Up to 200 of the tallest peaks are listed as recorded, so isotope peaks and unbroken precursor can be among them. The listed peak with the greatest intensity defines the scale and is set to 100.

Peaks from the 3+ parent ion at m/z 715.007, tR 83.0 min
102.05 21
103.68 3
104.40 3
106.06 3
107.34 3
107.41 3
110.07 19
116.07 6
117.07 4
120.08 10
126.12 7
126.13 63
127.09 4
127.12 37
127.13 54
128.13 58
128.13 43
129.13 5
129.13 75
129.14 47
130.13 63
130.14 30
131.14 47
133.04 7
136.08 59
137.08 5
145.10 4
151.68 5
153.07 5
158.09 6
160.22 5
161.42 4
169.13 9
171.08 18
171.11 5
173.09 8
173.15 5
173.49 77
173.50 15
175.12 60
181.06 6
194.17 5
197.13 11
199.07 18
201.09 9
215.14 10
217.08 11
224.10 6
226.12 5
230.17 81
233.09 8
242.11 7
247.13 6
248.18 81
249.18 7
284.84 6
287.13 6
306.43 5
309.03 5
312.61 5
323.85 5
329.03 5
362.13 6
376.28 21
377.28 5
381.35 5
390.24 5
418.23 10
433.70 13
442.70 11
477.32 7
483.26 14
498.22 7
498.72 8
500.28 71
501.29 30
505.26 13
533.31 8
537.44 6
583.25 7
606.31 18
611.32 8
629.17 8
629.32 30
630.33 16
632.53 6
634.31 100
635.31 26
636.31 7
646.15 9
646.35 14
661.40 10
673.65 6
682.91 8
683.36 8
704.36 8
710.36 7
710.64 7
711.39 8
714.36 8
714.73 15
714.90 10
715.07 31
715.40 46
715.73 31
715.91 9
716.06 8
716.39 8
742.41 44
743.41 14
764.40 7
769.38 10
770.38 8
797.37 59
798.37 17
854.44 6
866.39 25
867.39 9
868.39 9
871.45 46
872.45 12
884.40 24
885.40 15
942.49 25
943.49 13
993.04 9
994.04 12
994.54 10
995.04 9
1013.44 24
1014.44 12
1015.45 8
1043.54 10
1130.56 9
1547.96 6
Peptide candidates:
1. [TMT6plex]-GMSEYSESTAEIEPVER (confidence 99%)
Matched intensity: 65%
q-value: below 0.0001
Precursor neutral mass: 2141.999 Da
Ion assignments:
102.05: immonium E
126.12: reporter
126.13: reporter
127.12: reporter
127.13: reporter
128.13: reporter
128.13: reporter
129.13: reporter
129.13: reporter
129.14: reporter
130.13: reporter
130.14: reporter
131.14: reporter
136.08: immonium Y
137.08: immonium Y isotope
145.10: TA-CO internal
158.09: y1-NH3
169.13: PV-CO internal
173.09: TA internal
175.12: y1
197.13: PV internal
199.07: SE-H2O internal
201.09: AE internal
217.08: SE internal
230.17: intact tag
287.13: y2-NH3
390.24: a2
418.23: b2
483.26: y4-NH3
500.28: y4
501.29: y4 isotope
505.26: b3
606.31: a4
611.32: y5-H2O
629.32: y5
630.33: y5 isotope
634.31: b4
635.31: b4 isotope
742.41: y6
743.41: y6 isotope
769.38: a5
770.38: a5 isotope
797.37: b5
798.37: b5 isotope
866.39: b6-H2O
867.39: b6-H2O isotope
871.45: y7
872.45: y7 isotope
884.40: b6
885.40: b6 isotope
942.49: y8
943.49: y8 isotope
1013.44: b7
1014.44: b7 isotope
1015.45: b7 2nd isotope
1043.54: y9

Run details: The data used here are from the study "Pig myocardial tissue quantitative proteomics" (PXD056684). The sample is from Sus scrofa domesticus. Conditions of this sample: strain: Large White; material: myocardial tissue. The peptides come from proteins digested with trypsin. The peptide ions were fragmented by HCD; the mass spectrometer was Orbitrap Fusion.